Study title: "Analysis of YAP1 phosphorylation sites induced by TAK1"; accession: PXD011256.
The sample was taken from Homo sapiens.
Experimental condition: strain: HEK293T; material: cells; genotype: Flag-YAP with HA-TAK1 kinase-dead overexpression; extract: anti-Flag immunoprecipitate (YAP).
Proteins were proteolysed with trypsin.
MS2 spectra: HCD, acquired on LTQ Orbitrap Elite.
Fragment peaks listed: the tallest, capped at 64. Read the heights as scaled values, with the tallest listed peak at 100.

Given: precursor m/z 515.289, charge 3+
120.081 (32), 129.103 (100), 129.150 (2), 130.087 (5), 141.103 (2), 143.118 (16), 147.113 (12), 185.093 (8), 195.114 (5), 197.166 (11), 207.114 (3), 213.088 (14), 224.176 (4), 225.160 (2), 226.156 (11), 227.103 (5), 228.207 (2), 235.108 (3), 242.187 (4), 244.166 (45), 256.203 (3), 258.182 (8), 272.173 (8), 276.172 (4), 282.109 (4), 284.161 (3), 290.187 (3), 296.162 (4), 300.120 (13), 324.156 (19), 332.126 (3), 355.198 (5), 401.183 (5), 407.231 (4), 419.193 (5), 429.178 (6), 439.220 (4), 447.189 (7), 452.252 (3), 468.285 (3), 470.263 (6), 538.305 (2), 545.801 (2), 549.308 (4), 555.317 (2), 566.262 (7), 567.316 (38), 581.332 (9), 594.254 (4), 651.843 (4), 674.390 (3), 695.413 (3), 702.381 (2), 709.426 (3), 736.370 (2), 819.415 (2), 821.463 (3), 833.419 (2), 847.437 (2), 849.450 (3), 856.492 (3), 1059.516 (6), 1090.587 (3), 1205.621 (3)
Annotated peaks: -
Top hit: no reliable match
Observed mass: 1542.845 Da